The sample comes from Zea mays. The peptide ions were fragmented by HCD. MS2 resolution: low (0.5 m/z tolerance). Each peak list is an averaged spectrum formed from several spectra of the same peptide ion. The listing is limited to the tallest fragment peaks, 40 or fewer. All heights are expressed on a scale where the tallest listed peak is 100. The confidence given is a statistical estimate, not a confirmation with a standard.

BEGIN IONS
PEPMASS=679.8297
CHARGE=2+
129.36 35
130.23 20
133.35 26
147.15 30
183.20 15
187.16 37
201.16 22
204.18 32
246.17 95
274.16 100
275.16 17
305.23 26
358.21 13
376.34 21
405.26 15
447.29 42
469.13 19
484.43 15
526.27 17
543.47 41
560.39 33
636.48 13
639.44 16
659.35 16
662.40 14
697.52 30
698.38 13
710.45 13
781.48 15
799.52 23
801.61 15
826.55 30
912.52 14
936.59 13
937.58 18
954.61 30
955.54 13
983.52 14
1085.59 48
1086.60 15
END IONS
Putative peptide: SWMQEHIAATGK - firm
PTMs: none; Elemental formula: C59H91N17O18S; Monoisotopic mass: 1357.6449 Da; Matched intensity: 73%; Bonds covered: 11 of 11; Order not fixed by the main ion series: none
Labelled peaks:
* 274.16 = b_2+
* 246.17 = a_2+
* 1085.59 = y_10+
* 447.29 = y_5+
* 543.47 = y_10++
* 187.16 = y_2-NH3+
* 560.39 = y_6+
* 204.18 = y_2+
* 697.52 = y_7+
* 826.55 = y_8+
* 954.61 = y_9+
* 147.15 = y_1+
* 305.23 = y_3+
* 376.34 = y_4+
* 937.58 = y_9-NH3+
* 405.26 = b_3+
* 1086.60 = y_10+ isotope
* 983.52 = b_8+
* 662.40 = b_5+
* 912.52 = b_7+
* 636.48 = y_11++
* 955.54 = y_9+ isotope
* 936.59 = y_9-H2O+
* 698.38 = y_7+ isotope
* 358.21 = y_4-H2O+